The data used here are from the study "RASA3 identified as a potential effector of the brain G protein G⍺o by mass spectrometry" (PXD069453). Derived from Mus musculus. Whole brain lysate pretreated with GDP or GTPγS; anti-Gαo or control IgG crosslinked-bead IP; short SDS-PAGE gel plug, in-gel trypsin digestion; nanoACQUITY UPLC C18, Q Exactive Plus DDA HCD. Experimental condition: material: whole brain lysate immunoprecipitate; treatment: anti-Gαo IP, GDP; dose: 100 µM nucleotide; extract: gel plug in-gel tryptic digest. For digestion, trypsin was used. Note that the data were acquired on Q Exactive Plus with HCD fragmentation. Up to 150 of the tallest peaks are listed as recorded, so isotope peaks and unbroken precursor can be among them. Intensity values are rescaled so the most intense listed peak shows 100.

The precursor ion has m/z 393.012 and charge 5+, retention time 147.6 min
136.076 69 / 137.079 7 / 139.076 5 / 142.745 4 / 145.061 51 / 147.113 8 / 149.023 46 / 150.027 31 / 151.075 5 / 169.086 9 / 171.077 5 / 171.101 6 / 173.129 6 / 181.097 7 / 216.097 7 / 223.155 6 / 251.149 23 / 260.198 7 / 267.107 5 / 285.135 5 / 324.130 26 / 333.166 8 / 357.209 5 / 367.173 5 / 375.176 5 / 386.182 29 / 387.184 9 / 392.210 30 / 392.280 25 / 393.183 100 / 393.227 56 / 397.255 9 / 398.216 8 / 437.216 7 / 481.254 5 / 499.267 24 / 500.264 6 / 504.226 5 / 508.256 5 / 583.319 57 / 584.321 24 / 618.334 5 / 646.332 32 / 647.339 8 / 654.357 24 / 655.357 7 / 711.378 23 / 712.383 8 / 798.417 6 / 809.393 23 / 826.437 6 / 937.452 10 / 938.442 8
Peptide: TFHIFYQLLSGAGEHLK (confident, 99%)
Modified residues: none
Cleavages seen: 12 of 16
Protein match: Myosin-10 (Myh10, Q61879)
Residues: 280-296
Taxon: Mus musculus
Order not fixed by the main ion series: T1-H3, G13-E14
Fragment annotation:
m/z 136.076: immonium Y
m/z 137.079: immonium Y M+1
m/z 145.061: internal-SG
m/z 147.113: y1
m/z 216.097: internal-SGA
m/z 223.155: internal-HI-CO
m/z 251.149: internal-HI
m/z 260.198: y2
m/z 267.107: internal-EH
m/z 285.135: internal-FH
m/z 324.130: internal-GEH
m/z 386.182: b3
m/z 387.184: b3 M+1
m/z 397.255: y3
m/z 398.216: internal-FHI
m/z 437.216: internal-GEHL
m/z 481.254: b4-H2O
m/z 499.267: b4
m/z 583.319: y5
m/z 584.321: y5 M+1
m/z 646.332: b5
m/z 647.339: b5 M+1
m/z 654.357: y6
m/z 655.357: y6 M+1
m/z 711.378: y7
m/z 712.383: y7 M+1
m/z 798.417: y8
m/z 809.393: b6
m/z 937.452: b7